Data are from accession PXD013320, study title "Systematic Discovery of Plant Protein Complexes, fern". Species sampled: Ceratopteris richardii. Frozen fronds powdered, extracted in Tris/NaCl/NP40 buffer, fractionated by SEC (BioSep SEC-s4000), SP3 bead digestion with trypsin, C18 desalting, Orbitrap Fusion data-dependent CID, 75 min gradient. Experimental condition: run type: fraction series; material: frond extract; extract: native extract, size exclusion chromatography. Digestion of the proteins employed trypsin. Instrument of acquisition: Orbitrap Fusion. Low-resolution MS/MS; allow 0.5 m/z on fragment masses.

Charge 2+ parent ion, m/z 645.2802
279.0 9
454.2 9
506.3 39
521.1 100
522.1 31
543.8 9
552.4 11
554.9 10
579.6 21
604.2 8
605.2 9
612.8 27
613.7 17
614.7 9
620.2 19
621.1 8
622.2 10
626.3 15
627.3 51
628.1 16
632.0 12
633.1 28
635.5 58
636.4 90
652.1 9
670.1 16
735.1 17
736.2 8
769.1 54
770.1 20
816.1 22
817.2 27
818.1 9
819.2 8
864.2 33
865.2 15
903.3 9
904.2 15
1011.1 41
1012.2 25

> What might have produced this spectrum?
* MFM[Oxidation]EDVPNYK (confidence 0.99)

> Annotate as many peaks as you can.
279.0: b2 | 506.3: y8(2+) | 521.1: y4 | 522.1: y4 13C | 554.9: b4 | 579.6: y9(2+) | 620.2: y5 | 621.1: y5 13C | 636.4: precursor-H2O(2+) | 652.1: b5-H2O | 670.1: b5 | 735.1: y6 | 736.2: y6 13C | 769.1: b6 | 770.1: b6 13C | 864.2: y7 | 865.2: y7 13C | 1011.1: y8 | 1012.2: y8 13C

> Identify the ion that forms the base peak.
m/z 521.1 is y4: the last 4 residues (PNYK), charge 1+.

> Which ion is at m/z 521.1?
m/z 521.1: y4, the last 4 residues (PNYK), charge 1+.